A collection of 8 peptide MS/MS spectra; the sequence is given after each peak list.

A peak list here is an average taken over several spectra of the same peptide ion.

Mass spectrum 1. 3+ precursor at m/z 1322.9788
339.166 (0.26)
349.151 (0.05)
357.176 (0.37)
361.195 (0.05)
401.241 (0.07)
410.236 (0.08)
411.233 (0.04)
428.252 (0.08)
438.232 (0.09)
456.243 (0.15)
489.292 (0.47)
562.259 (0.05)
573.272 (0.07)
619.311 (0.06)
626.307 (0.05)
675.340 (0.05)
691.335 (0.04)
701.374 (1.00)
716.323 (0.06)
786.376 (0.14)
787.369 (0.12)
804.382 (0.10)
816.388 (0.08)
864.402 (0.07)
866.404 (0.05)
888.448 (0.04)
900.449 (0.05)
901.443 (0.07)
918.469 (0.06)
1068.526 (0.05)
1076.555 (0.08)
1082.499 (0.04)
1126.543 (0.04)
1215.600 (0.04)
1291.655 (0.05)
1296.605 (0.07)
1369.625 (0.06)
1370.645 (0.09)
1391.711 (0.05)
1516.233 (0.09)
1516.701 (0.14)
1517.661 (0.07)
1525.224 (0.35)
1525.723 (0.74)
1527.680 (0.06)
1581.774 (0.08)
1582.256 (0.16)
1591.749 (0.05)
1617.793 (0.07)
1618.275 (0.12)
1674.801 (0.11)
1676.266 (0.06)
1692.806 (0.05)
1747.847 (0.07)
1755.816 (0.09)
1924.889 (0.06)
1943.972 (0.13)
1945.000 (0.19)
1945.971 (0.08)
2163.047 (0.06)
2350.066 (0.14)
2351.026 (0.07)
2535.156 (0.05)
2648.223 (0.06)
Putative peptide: ELNVYNALPTLFLSN[+0.9840]DHTGSSELC[+57.0215]TLFLDPDWRK
Match confidence: high, 90%
Could also be: none
Bond coverage: 12 of 33
Stretches of unproven order: E1-N3, P9-F12, L13-S21, E22-L26, F27-L28, P30-D31, W32-K34
Assigned peaks: b3-H2O = 339.166, internal YNA = 349.151, b3 = 357.176, a4 = 428.252, b4-H2O = 438.232, b4 = 456.243, y3 = 489.292, b5 = 619.311, y5 = 701.374, b6-NH3 = 716.323, b7-H2O = 786.376, b7-NH3 = 787.369, b7 = 804.382, y6 = 816.388, b8-NH3 = 900.449, y8 = 1076.555, y22^2 = 1296.605, y26-H2O^2 = 1516.701, y26^2 = 1525.723, y27^2 = 1582.256, y28^2 = 1617.793, y28^2 13C = 1618.275, y29^2 = 1674.801, y13 = 1692.806, y30-NH3^2 = 1747.847, b17-H2O = 1924.889

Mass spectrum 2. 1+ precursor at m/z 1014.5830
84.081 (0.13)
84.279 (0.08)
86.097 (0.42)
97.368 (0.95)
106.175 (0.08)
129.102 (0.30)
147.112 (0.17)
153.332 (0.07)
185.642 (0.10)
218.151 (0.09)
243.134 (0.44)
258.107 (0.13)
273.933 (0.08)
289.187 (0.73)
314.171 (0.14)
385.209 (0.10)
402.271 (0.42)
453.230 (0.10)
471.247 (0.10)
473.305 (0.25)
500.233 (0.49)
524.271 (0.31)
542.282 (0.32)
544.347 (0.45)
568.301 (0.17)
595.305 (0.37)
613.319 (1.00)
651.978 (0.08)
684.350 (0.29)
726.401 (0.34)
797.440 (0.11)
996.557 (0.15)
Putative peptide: ELLDAAIAAK
Match confidence: very high, 99%
Could also be: none
Bond coverage: 7 of 9
Stretches of unproven order: E1-L2, L3-D4
Assigned peaks: Imm-K-NH3 = 84.081, Imm-L/I = 86.097, y1-H2O = 129.102, y1 = 147.112, y2 = 218.151, b2 = 243.134, internal DAA = 258.107, y3 = 289.187, y4 = 402.271, b4 = 471.247, y5 = 473.305, b5-H2O = 524.271, b5 = 542.282, y6 = 544.347, b6-H2O = 595.305, b6 = 613.319, b7 = 726.401, b8 = 797.440

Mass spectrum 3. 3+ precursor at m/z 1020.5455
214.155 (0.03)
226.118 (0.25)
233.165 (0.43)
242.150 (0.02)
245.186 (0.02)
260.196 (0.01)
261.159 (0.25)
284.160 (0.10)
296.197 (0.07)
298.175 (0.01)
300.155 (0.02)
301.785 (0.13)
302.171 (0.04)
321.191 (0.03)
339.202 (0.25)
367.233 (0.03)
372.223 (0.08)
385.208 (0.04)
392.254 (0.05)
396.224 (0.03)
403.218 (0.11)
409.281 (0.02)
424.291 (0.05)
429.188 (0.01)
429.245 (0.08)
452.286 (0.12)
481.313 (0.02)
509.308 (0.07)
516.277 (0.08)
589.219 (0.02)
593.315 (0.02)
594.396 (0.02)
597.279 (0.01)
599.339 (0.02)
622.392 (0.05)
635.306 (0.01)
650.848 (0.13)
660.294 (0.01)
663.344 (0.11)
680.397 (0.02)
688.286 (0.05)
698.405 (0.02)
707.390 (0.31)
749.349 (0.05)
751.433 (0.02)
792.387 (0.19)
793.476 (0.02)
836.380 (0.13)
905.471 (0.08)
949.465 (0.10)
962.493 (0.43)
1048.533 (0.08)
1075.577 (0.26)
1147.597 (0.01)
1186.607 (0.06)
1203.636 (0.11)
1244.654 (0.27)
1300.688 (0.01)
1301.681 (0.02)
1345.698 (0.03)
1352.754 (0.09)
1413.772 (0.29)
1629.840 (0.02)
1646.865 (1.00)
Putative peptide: EFDLPLLEEKAKSTLTPVVISNMDEIK
Match confidence: high, 90%
Could also be: none
Bond coverage: 10 of 26
Stretches of unproven order: E1-K12, S13-L15, M23-E25, I26-K27
Assigned peaks: y2 = 260.196, internal STL-H2O = 284.160, internal PVV = 296.197, internal TPV = 298.175, internal STL = 302.171, internal STLT = 403.218, internal PVVI = 409.281, y5 = 635.306, b12^2 = 707.390, y6 = 749.349, y7 = 836.380, y8 = 949.465, y9 = 1048.533, y10 = 1147.597, y11 = 1244.654, y12 = 1345.698, b12 = 1413.772, y15-NH3 = 1629.840, y15 = 1646.865

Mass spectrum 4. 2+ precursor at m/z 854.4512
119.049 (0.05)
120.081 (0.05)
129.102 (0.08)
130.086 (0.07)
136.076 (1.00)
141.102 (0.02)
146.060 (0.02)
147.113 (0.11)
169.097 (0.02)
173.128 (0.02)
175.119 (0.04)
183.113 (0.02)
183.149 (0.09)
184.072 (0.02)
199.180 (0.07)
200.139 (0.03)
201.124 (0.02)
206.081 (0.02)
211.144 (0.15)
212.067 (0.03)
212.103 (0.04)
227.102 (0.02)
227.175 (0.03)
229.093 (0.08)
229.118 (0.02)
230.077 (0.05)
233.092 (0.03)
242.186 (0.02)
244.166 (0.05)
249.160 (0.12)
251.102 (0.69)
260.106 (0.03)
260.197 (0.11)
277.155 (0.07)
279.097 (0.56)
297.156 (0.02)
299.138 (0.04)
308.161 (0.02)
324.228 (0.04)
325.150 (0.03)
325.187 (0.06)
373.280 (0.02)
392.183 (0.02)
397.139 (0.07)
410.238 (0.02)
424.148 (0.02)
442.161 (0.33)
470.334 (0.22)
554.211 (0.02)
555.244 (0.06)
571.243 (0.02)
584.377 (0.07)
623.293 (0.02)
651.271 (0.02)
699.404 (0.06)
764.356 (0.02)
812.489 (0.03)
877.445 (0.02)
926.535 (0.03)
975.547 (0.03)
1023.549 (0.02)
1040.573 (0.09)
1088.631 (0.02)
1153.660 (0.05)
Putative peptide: DYYLINNIDNPLIK
Match confidence: very high, 99%
Could also be: none
Bond coverage: 12 of 13
Stretches of unproven order: D1-Y2
Assigned peaks: y1-H2O = 129.102, y1-NH3 = 130.086, Imm-Y = 136.076, y1 = 147.113, internal PL-CO = 183.149, internal LI-CO = 199.180, internal ID-CO = 201.124, internal PL = 211.144, internal NP = 212.103, internal LI = 227.175, internal NN = 229.093, internal ID = 229.118, internal DN = 230.077, y2-H2O = 242.186, internal YL-CO = 249.160, a2 = 251.102, y2 = 260.197, internal YL = 277.155, b2 = 279.097, internal PLI = 324.228, internal NPL = 325.187, y3 = 373.280, b3-H2O = 424.148, b3 = 442.161, y4 = 470.334, b4 = 555.244, y5 = 584.377, y6 = 699.404, b6-H2O = 764.356, y7 = 812.489, y8 = 926.535, y9-NH3 = 1023.549, y9 = 1040.573, y10 = 1153.660

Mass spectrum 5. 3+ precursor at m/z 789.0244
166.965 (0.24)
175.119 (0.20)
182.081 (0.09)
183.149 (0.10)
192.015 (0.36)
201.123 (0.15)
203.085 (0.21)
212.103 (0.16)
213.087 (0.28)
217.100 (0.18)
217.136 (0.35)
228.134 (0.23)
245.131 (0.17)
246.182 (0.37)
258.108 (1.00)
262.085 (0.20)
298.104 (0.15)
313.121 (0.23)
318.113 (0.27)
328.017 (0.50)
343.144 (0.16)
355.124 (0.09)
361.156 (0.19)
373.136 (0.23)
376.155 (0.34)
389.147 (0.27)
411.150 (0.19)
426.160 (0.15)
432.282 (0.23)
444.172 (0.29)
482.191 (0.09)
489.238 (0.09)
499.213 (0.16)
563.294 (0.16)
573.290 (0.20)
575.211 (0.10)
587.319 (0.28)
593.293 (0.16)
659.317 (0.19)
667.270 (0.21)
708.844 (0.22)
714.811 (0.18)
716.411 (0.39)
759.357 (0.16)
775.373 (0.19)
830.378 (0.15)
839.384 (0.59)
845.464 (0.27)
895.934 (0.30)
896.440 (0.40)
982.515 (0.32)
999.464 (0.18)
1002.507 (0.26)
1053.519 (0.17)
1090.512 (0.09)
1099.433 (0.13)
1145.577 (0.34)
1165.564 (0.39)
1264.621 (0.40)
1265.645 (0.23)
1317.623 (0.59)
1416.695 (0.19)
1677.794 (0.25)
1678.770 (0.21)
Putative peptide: EADAMIC[+57.0215]GTVGDYHEHFSVVK
Match confidence: high, 90%
Could also be: none
Bond coverage: 7 of 20
Stretches of unproven order: E1-T9, G11-D12, H14-E15, H16-F17, S18-V19, V20-K21
Assigned peaks: y2 = 246.182, internal ADA = 258.108, b3-H2O = 298.104, internal DAM = 318.113, internal ADAM = 389.147, y4 = 432.282, y9^2 = 573.290, y11^2 = 659.317, y12^2 = 708.844, y6 = 716.411, y8 = 982.515, y9 = 1145.577, y11 = 1317.623, y12 = 1416.695

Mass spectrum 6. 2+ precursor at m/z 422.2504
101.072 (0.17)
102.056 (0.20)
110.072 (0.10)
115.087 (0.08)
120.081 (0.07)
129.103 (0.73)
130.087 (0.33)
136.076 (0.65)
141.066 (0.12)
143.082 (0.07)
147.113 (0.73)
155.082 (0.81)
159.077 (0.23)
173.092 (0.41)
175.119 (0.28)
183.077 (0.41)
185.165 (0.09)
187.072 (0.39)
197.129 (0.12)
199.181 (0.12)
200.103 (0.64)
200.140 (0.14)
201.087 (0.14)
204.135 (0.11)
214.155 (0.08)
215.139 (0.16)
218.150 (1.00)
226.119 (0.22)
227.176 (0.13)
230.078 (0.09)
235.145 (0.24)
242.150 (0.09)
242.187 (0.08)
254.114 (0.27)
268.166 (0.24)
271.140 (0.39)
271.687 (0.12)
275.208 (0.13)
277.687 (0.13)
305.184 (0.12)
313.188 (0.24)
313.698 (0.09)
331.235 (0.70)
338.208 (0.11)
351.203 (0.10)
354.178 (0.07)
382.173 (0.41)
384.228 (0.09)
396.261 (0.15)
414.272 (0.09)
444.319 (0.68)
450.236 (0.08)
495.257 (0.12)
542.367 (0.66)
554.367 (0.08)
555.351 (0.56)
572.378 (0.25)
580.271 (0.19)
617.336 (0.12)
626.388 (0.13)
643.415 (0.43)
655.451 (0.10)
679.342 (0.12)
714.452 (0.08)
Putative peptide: EAAQILAK
Match confidence: very high, 99%
Could also be: none
Bond coverage: 7 of 7
Stretches of unproven order: none
Assigned peaks: Imm-Q = 101.072, a1 = 102.056, internal AA-CO = 115.087, y1-H2O = 129.103, y1-NH3 = 130.087, internal AA = 143.082, y1 = 147.113, a2 = 173.092, b2-H2O = 183.077, internal IL-CO = 199.181, internal AQ = 200.103, y2-H2O = 200.140, b2 = 201.087, internal QI-CO = 214.155, y2 = 218.150, internal IL = 227.176, internal QI = 242.150, b3-H2O = 254.114, internal AAQ = 271.140, internal AQI = 313.188, y6-NH3^2 = 313.698, y3 = 331.235, b4-H2O = 382.173, internal AAQI = 384.228, y4 = 444.319, b5-H2O = 495.257, y5-NH3 = 555.351, y5 = 572.378, y6-NH3 = 626.388, y6 = 643.415, y7 = 714.452

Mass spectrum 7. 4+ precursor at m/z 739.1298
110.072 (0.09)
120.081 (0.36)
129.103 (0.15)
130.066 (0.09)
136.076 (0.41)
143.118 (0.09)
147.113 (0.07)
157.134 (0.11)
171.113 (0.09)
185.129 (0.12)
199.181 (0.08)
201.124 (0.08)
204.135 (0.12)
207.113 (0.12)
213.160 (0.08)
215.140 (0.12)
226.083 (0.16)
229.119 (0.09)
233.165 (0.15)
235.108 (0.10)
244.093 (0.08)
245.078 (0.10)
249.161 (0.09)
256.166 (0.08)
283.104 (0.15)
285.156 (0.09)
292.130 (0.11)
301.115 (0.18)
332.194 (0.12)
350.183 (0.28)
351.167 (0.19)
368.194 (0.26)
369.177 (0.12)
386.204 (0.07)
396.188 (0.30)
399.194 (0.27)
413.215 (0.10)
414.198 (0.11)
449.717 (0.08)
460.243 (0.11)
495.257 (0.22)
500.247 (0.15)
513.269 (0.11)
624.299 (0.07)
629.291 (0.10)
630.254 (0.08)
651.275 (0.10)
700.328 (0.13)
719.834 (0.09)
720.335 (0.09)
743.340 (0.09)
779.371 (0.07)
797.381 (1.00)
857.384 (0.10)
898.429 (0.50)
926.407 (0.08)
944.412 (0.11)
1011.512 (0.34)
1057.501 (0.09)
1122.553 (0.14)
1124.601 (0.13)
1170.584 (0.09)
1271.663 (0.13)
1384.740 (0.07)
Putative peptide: ENGIVPEKC[+57.0215]DLNSILFLLTPAESHEK
Match confidence: very high, 99%
Could also be: none
Bond coverage: 15 of 25
Stretches of unproven order: E1-N2, P6-I14, H24-E25
Assigned peaks: Imm-H = 110.072, Imm-F = 120.081, y1-H2O = 129.103, internal GI-CO = 143.118, y1 = 147.113, internal GI = 171.113, internal SI = 201.124, y3^2 = 207.113, internal IV = 213.160, internal LT = 215.140, b2-H2O = 226.083, internal DL = 229.119, b2 = 244.093, b3-H2O = 283.104, internal NGI = 285.156, b3 = 301.115, a4 = 386.204, b4-H2O = 396.188, y7^2 = 399.194, y3 = 413.215, b4 = 414.198, y8^2 = 449.717, b5-H2O = 495.257, y4 = 500.247, b5 = 513.269, y5 = 629.291, internal PEKC[+57.0215]D = 630.254, internal PAESHE = 651.275, y6 = 700.328, b13-H2O^2 = 719.834, b13-NH3^2 = 720.335, internal PEKC[+57.0215]DL = 743.340, y7-H2O = 779.371, y7 = 797.381, y8 = 898.429, y9 = 1011.512, y10 = 1124.601, y11 = 1271.663, y12 = 1384.740

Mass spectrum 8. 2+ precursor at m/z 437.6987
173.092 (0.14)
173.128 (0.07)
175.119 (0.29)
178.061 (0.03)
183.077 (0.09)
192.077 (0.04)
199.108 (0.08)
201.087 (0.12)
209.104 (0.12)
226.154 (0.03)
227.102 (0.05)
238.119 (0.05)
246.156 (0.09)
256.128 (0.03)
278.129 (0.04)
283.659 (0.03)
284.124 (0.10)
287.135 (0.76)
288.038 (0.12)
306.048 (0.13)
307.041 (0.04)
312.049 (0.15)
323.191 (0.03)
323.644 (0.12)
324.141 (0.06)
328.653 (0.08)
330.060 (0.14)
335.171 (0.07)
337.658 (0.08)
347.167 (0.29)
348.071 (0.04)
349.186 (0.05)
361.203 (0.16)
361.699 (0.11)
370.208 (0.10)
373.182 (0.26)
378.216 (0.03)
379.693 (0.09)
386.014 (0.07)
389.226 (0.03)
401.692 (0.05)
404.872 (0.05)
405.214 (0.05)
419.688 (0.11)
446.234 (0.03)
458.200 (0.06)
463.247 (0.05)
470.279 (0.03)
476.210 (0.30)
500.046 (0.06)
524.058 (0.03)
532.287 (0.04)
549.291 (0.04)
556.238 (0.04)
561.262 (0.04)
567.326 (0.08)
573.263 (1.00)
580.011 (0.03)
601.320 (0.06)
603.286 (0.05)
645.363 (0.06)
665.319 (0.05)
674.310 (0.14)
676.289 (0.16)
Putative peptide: EATPEGDR
Match confidence: very high, 99%
Could also be: none
Bond coverage: 5 of 7
Stretches of unproven order: E1-A2, G6-D7
Assigned peaks: a2 = 173.092, y1 = 175.119, b2-H2O = 183.077, internal TP = 199.108, b2 = 201.087, internal PE = 227.102, y5-H2O^2 = 278.129, b3-H2O = 284.124, y5^2 = 287.135, y6-H2O^2 = 328.653, y6^2 = 337.658, y3 = 347.167, y4-H2O = 458.200, y4 = 476.210, y5-NH3 = 556.238, y5 = 573.263, y6 = 674.310

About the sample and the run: Sample organism: Escherichia coli. The method of fragmentation was HCD.